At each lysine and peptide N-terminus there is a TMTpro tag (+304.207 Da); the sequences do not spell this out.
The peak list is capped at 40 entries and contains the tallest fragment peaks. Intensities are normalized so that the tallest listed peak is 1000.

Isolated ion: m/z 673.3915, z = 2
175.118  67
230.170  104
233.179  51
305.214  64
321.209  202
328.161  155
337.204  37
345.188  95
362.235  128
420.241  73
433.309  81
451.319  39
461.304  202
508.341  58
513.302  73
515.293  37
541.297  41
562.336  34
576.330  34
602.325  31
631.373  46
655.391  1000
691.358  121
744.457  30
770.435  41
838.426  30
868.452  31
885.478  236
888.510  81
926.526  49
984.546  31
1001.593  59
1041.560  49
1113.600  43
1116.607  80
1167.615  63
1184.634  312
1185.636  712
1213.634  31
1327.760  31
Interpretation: GVP[Oxidation]GLSGLP[Oxidation]GR
Certainty: 0.75
Other possibilities: something else (0.25)
Neutral mass: 1344.768 Da
Peak assignments:
m/z 175.118: y1
m/z 305.214: cleaved tag
m/z 328.161: y3-NH3
m/z 345.188: y3
m/z 362.235: b1
m/z 433.309: a2
m/z 461.304: b2
m/z 515.293: y5
m/z 541.297: internal-P[Oxidation]GLSGL
m/z 602.325: y6
m/z 631.373: b4
m/z 744.457: b5
m/z 868.452: y9-NH3
m/z 885.478: y9
m/z 888.510: b7
m/z 984.546: y10
m/z 1001.593: b8

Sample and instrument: In terms of species, the sample is from Mus musculus. Conditions of this sample: strain: C57BL/6J; genotype: wild type; mixed in run: ages 6, 15, 24 and 30 months. enzyme=trypsin. The spectra were recorded on Orbitrap Fusion Lumos.